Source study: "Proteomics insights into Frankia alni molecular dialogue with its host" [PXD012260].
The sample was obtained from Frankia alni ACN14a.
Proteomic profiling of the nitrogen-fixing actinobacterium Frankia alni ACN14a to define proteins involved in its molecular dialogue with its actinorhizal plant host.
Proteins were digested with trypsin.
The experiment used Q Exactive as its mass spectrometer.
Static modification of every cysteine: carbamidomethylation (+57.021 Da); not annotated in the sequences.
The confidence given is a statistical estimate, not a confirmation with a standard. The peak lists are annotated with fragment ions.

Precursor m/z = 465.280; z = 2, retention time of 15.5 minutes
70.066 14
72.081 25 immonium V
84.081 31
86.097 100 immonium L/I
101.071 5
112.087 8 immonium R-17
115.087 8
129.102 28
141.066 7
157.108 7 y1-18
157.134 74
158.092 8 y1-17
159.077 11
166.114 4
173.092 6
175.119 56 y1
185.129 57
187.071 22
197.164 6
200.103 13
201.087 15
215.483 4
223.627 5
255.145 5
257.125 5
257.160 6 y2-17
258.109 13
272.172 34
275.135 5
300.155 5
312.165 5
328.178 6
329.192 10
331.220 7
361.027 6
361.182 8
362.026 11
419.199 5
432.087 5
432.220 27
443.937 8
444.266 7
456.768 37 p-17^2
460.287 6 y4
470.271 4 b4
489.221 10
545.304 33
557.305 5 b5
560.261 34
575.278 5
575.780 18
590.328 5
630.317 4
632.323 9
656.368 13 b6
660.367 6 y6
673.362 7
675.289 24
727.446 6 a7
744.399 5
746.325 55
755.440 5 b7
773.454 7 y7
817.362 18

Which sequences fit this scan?
RIAESVVR (prob. 0.99)
Further peaks fit a co-eluting peptide: LAADACGPR (2+), giving 185.13 b2 | 272.17 y2 | 329.19 y3 | 489.22 y4 | 560.26 y5 | 675.29 y6 | 746.33 y7 | 817.36 y8